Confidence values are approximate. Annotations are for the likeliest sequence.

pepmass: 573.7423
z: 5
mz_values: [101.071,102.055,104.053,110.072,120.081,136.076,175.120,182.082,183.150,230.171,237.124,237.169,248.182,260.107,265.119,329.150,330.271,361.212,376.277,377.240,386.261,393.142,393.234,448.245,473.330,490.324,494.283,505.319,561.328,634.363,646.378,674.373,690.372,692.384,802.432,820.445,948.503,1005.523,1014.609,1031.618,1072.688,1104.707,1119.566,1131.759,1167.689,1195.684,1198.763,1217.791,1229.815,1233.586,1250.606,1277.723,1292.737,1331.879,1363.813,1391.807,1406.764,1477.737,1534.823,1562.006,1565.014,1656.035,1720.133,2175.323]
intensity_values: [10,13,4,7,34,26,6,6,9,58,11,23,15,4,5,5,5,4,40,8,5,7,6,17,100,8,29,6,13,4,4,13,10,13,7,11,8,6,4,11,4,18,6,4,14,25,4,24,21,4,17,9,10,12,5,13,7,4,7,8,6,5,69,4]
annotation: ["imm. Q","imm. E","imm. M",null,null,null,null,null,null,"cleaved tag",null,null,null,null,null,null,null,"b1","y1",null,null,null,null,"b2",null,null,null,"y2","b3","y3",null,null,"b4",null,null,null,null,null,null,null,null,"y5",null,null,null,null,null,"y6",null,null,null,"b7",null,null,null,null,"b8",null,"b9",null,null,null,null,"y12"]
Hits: {"(tmt)-MSLEETK(tmt)EQILK(tmt)LEEK(tmt)": "confident"}
Modifications: a TMT 6/10/11-plex tag on the N-terminus, a TMT 6/10/11-plex tag on K7, a TMT 6/10/11-plex tag on K12 and a TMT 6/10/11-plex tag on K16 | Calculated monoisotopic mass: 2863.6752 Da | Precursor mass error: -0.0 ppm | Bonds covered: 12 of 15 | From protein: G protein pathway suppressor 2 (GPS2, Q13227) | Protein positions: 60-75 | Observed mass: 2863.675 Da | Order taken from the database: E5-K7, K12-L13

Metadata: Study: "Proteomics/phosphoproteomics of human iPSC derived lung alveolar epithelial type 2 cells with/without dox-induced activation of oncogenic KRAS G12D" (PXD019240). organism=Homo sapiens. Sample conditions: strain: iPSC line with NKX2-1 GFP and SFTPC tdTomato reporters; material: iPSC-derived alveolar epithelial type 2 cells; genotype: doxycycline-inducible KRAS G12D in AAVS1; extract: whole proteome; tmt mix: doxycycline vs vehicle. Digestion protease: trypsin. Measurements were performed with Q Exactive HF-X as the instrument. Fragments with a clear isotope pattern were recalculated as singly charged ions.